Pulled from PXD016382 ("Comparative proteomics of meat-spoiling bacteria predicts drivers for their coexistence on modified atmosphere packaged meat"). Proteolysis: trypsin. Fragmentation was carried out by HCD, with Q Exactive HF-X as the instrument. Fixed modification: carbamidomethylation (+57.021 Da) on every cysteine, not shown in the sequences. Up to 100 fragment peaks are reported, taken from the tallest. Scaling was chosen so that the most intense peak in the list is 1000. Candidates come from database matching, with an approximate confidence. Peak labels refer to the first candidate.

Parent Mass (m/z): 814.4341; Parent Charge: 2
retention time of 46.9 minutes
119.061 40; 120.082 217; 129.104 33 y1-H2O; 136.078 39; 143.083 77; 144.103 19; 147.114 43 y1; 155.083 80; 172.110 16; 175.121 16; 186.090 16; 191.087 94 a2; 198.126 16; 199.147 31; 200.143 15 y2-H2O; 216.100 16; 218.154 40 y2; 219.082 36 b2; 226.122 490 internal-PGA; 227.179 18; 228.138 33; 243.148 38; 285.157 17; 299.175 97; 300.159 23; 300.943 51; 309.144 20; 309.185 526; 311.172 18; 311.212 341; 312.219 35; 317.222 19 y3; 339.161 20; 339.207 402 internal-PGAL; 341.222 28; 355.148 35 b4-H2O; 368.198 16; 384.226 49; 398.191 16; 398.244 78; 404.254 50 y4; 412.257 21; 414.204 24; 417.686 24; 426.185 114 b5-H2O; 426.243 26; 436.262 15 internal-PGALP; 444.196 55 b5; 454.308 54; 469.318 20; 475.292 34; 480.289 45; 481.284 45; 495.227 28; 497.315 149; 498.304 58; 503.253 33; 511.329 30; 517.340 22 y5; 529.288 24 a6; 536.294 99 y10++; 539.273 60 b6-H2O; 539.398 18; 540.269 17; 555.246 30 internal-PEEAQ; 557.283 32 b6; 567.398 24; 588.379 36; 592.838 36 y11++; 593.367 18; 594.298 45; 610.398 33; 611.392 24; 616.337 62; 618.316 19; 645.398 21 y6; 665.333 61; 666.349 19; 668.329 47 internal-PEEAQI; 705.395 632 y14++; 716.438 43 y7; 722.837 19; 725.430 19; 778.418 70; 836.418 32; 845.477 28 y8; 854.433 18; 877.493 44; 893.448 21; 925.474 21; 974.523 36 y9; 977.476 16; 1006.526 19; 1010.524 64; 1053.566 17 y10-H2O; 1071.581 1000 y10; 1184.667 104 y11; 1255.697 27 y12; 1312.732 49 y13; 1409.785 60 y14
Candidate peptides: {"SMPGALPEEAQISVAK": 0.99}
PTMs: none; Chemical formula: C70H118N18O24S; Theoretical neutral mass: 1626.8287 Da; Backbone bonds with an ion: 14 of 15; Protein match: Glutathione biosynthesis bifunctional protein GshAB (gshAB, A0AAW9KDN7); Protein positions: 102-117; Species: Carnobacterium maltaromaticum; Neutral mass: 1626.854 Da; Cleavage: one end was not made by the enzyme; Order taken from the database: S1-M2